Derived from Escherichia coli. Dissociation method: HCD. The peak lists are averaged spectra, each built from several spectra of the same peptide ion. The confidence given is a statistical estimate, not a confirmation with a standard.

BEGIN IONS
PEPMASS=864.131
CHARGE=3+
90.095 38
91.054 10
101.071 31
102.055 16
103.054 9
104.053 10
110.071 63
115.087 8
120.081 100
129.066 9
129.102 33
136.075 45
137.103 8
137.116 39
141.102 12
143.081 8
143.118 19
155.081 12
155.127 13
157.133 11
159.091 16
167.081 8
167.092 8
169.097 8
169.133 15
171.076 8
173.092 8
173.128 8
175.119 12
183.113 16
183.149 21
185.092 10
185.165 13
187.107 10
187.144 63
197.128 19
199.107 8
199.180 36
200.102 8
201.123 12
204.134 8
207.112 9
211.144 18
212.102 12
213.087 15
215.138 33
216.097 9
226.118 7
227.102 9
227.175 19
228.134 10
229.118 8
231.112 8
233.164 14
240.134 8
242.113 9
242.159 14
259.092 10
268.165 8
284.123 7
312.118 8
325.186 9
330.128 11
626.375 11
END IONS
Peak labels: y1 (155.127), y2 (242.159), b2 (227.175), y1-H2O (137.116), a2 (199.180), imm. E (102.055)
Sequence: ILEEAVSTALELASGK[Label:13C(6)15N(2)]SDGAEVAVSK[Label:13C(6)15N(2)] [about even]